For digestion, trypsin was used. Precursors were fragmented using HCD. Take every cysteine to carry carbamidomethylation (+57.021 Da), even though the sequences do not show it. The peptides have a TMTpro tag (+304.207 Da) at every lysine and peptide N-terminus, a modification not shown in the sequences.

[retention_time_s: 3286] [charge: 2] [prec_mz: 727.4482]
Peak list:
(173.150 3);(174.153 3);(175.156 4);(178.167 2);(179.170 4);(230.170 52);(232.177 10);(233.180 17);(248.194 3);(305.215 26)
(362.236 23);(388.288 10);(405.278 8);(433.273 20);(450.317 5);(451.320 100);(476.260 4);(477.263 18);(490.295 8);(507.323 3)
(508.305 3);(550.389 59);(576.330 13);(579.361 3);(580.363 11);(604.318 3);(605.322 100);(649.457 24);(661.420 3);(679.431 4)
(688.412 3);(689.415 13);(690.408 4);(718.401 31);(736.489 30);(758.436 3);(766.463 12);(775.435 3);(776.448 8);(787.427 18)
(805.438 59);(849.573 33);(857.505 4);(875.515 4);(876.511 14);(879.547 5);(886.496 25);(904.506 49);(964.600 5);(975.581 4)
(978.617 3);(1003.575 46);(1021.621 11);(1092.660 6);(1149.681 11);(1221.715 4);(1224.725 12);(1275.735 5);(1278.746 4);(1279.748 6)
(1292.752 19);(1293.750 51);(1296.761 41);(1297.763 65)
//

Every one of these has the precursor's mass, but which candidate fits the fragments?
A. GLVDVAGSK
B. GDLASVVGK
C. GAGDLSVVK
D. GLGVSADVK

Select C (GAGDLSVVK).

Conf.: 99%
Matched peaks: 451.320 y1, 605.322 b4, 550.389 y2, 805.438 b6, 904.506 b7, 1003.575 b8, 849.573 y5, 718.401 b5, 736.489 y4, 305.215 whole tag, 886.496 b7-H2O, 649.457 y3, 362.236 b1, 433.273 b2, 787.427 b6-H2O, 876.511 a7, 1021.621 y7, 405.278 a2, 490.295 b3, 1092.660 y8, 964.600 y6, 690.408 a5, 975.581 a8